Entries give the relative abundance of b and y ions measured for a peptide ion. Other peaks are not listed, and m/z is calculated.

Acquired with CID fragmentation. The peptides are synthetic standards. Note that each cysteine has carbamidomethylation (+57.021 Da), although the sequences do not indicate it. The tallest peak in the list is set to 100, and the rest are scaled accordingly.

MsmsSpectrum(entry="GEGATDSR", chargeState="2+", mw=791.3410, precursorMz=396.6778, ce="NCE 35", mz_values=[606.2842,478.2256,187.0713,315.1299,377.1779,262.1510,549.2627,244.0928,531.2045,368.1670,416.1776,175.1190,303.6457,275.1350,618.2366,239.6164], intensity_values=[100,47,41,23,15,13,8,8,7,7,4,3,2,1,1,1], annotation=["y6","y4","b2","b4","y3","y2","y5","b3","b6","y7 2+","b5","y1","y6 2+","y5 2+","b7","y4 2+"])

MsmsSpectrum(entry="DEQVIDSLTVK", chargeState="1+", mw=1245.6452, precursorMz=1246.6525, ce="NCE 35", mz_values=[547.3450,1131.6256,662.3719,472.2038,1001.4786,787.3469,585.2878,775.4560,1002.5830,900.4309,700.3148,373.1354,874.5244,1100.5470,460.3130,347.2289], intensity_values=[100,93,47,45,41,40,39,32,31,31,20,14,13,12,12,1], annotation=["y5","y10","y6","b4","b9","b7","b5","y7","y9","b8","b6","b3","y8","b10","y4","y3"])

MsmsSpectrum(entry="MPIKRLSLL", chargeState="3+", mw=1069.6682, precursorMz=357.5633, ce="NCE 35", mz_values=[470.2795,470.2940,470.3211,342.1846,421.7947,132.1019,245.1860,413.7520,729.4981,229.1005,601.4032,370.2360,365.2527,301.2052,332.2180,445.3021,235.6434,739.4647,626.3807,842.5822,826.4968], intensity_values=[100,100,100,8,2,2,1,1,1,1,1,1,1,1,1,1,1,1,1,1,1], annotation=["b4","b8 2+","y8 2+","b3","y7 2+","y1","y2","b7 2+","y6","b2","y5","b6 2+","y6 2+","y5 2+","y3","y4","b4 2+","b6","b5","y7","b7"])

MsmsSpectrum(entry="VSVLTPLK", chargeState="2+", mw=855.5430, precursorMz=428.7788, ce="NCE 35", mz_values=[670.4498,571.3813,458.2973,757.4818,187.1077,357.2496,399.2602,286.1761,286.1943,710.4447,500.3079,597.3607,335.7285,229.6523], intensity_values=[100,80,47,40,40,13,13,9,9,3,3,1,1,1], annotation=["y6","y5","y4","y7","b2","y3","b4","b3","y5 2+","b7","b5","b6","y6 2+","y4 2+"])

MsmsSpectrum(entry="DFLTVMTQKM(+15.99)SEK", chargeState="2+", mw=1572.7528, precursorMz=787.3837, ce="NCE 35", mz_values=[998.4645,729.8702,867.4241,656.3360,599.7939,1097.5330,1198.5806,766.3763,638.3178,263.1026,477.2344,510.2228,1427.6545,376.1867,549.2701,936.4495,576.3028,363.1874,707.3433,499.7359,714.3309,1211.5798,808.3909,1311.6647,1298.6119,1064.5444,606.2936,276.1554,434.2157,649.8096], intensity_values=[100,69,60,52,49,38,29,24,23,21,19,18,13,13,12,12,12,10,9,9,7,5,5,5,4,3,3,3,3,1], annotation=["y8","y12 2+","y7","y11 2+","y10 2+","y9","y10","y6","y5","b2","b4","y4","b12","b3","y9 2+","b8","b5","y3","b6","y8 2+","b12 2+","b10","b7","y11","b11","b9","b10 2+","y2","y7 2+","b11 2+"])

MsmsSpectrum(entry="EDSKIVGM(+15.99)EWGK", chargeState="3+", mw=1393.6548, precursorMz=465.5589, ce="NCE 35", mz_values=[362.1602,723.3130,411.6944,575.7999,519.2562,333.6494,666.2916,390.2136,532.2839,204.1343,573.2878,468.2364,633.3134,822.3815,260.1317,503.2315,147.1128,336.6818,332.1089,596.2712,729.3777,672.3563,245.0768,195.6104,287.1476], intensity_values=[100,93,21,18,18,18,11,9,8,8,5,4,3,3,2,2,2,1,1,1,1,1,1,1,1], annotation=["y6 2+","y6","y7 2+","y10 2+","y4","y5 2+","y5","y3","y9 2+","y2","b5","y8 2+","y11 2+","y7","y4 2+","b9 2+","y1","b6 2+","b3","b10 2+","b7","b6","b2","y3 2+","b5 2+"])

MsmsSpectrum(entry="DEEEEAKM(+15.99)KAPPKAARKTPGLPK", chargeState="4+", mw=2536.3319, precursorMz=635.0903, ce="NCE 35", mz_values=[765.3985,680.9248,716.4434,589.2557,679.0663,612.3715,612.3731,797.7494,245.0768,244.1656,553.7372,780.4908,727.7038,703.2417,831.3367,511.3239,583.8720,477.9647,821.3931,374.1194,854.0085,740.4665,503.1620,1106.4670,1177.5042,708.6967,785.8745,896.5676,978.3721,750.3560,686.3085,520.6630,448.7874,676.3457,519.8246,421.9347,899.4436,642.6631,357.2496,524.2521,484.3060,425.5238,323.2064,346.8855,637.7821,1038.6418,389.5838,967.6047,393.1729,414.2711,369.4939,416.1720,963.4911,1147.5941,1263.7896,1062.5414,247.4937,256.1656,1166.7368,1360.8423,1274.5569,179.1284,1082.6172], intensity_values=[100,35,24,16,8,7,7,6,6,6,5,5,4,4,3,3,3,3,3,2,2,2,2,2,2,2,2,2,2,2,1,1,1,1,1,1,1,1,1,1,1,1,1,1,1,1,1,1,1,1,1,1,1,1,1,1,1,1,1,1,1,1,1], annotation=["b21 3+","y13 2+","y14 2+","b10 2+","y19 3+","y6","y17 3+","b22 3+","b2","y2","b9 2+","y15 2+","b20 3+","b6","b7","y5","y11 2+","y14 3+","b15 2+","b3","y16 2+","y7","b4","b9","b10","b19 3+","b14 2+","y8","b8","b13 2+","b12 2+","y15 3+","y8 2+","b18 3+","y10 2+","y12 3+","b16 2+","b17 3+","y3","b14 3+","y9 2+","b11 3+","y9 3+","y10 3+","b11 2+","y10","y11 3+","y9","b10 3+","y4","b9 3+","b7 2+","b17 2+","b21 2+","y12","b19 2+","y7 3+","y5 2+","y11","y13","b11","y3 2+","y20 2+"])

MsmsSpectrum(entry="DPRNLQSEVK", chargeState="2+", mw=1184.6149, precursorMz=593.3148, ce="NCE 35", mz_values=[246.1812,940.4483,1039.5167,462.2558,817.4414,487.2749,520.2620,724.3737,703.3985,470.7278,375.2238,406.2065,369.1881,811.4057,483.2310,362.6905,298.6612,973.5425,213.0870,409.2243,596.3151], intensity_values=[100,57,21,17,10,8,6,5,4,3,2,2,2,1,1,1,1,1,1,1,1], annotation=["y2","b8","b9","y4","y7","y8 2+","b9 2+","b6","y6","b8 2+","y3","b7 2+","b3","b7","b4","b6 2+","b5 2+","y8","b2","y7 2+","b5"])

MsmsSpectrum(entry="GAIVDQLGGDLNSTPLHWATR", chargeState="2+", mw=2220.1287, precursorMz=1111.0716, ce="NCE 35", mz_values=[880.4788,1524.7554,1295.6855,1068.5585,1182.6014,981.5265,1688.8602,1467.7339,670.3420,533.2831,1637.8395,883.4526,1047.0424,926.4578,990.5003,1341.6644,1874.9396,1410.7124,940.9661,697.3879,1039.5419,1082.5609,754.4094,347.2037,1945.9767,1880.9249,1240.6168,584.3038,811.4308,1153.5848,783.4260,1765.8979,819.4233,456.2453,762.8813,734.3706,1024.0157,648.3464,591.8044,1551.8013,1979.9934,341.2183], intensity_values=[100,59,48,27,26,26,22,20,19,19,16,14,12,12,11,10,10,9,8,8,7,7,6,5,5,5,5,4,4,3,3,3,2,2,2,2,1,1,1,1,1,1], annotation=["y7","y14","y11","y9","y10","y8","b17","y13","y5","y4","y15","y16 2+","y19 2+","b10","y18 2+","b14","b18","y12","y17 2+","b7","b11","y20 2+","b8","y3","b19","y17","b13","b6","b9","b12","y6","y16","y15 2+","b5","y14 2+","y13 2+","b20 2+","y11 2+","y10 2+","b16","y18","b4"])

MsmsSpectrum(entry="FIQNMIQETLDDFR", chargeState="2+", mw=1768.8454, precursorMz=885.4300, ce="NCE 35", mz_values=[1023.4742,1136.5582,766.3730,747.3858,755.3538,895.4156,552.2413,634.3018,634.3030,1381.6416,1004.4870,665.3253,322.1874,1105.5347,875.4444,1333.6456,1267.5988,1448.6726,437.2143,1218.6188,1509.7002,503.2613,389.2183,1595.7410,811.8958,512.2407], intensity_values=[100,81,66,64,55,54,50,37,37,32,30,27,25,24,22,18,16,14,12,11,11,10,7,5,4,2], annotation=["y8","y9","y6","b6","y12 2+","y7","y4","b5","y10 2+","y11","b8","y5","y2","b9","b7","b11","y10","b12","y3","b10","y12","b4","b3","b13","y13 2+","y8 2+"])

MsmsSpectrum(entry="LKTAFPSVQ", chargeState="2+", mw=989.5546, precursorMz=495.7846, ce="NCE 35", mz_values=[430.2296,561.3395,844.4927,577.2980,414.2711,749.3828,242.1863,147.0764,658.3923,246.1448,745.4243,333.1768,422.7500,343.2340,648.3351,877.4778,439.2425,373.2158,281.1734], intensity_values=[100,73,28,18,13,10,5,5,3,3,3,2,2,1,1,1,1,1,1], annotation=["y4","b5","b8","y5","b4","y7","b2","y1","b6","y2","b7","y3","b8 2+","b3","y6","y8","y8 2+","b7 2+","b5 2+"])